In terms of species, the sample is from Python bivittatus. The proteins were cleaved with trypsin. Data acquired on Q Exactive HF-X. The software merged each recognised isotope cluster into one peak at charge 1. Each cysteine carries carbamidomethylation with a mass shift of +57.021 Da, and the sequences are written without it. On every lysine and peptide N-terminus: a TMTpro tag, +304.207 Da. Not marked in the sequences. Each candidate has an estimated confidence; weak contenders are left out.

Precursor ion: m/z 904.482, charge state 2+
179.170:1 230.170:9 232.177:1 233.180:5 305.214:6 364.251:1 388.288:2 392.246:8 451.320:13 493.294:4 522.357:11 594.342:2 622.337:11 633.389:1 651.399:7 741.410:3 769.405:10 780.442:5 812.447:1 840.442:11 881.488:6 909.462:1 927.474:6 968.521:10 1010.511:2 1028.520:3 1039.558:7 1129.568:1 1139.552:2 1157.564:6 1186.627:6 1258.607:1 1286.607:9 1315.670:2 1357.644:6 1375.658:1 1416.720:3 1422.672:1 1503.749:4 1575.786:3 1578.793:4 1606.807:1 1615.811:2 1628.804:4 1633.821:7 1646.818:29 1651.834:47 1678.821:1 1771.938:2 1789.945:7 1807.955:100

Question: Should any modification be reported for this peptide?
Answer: Nope.

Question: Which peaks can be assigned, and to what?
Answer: 451.32 = y1, 522.36 = y2, 651.40 = y3, 780.44 = y4, 881.49 = y5, 968.52 = y6, 1039.56 = y7, 1186.63 = y8, 1315.67 = y9, 1416.72 = y10, 392.25 = b1, 493.29 = b2, 622.34 = b3, 769.41 = b4, 840.44 = b5, 927.47 = b6, 1028.52 = b7, 1157.56 = b8, 1286.61 = b9, 1357.64 = b10, 633.39 = y3-H2O, 909.46 = b6-H2O, 1010.51 = b7-H2O, 1139.55 = b8-H2O, 364.25 = a1, 594.34 = a3, 741.41 = a4, 812.45 = a5, 1129.57 = a8, 1258.61 = a9, 1807.96 = p, 305.21 = intact tag

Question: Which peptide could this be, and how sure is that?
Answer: STEFASTEEAK (confidence 99%)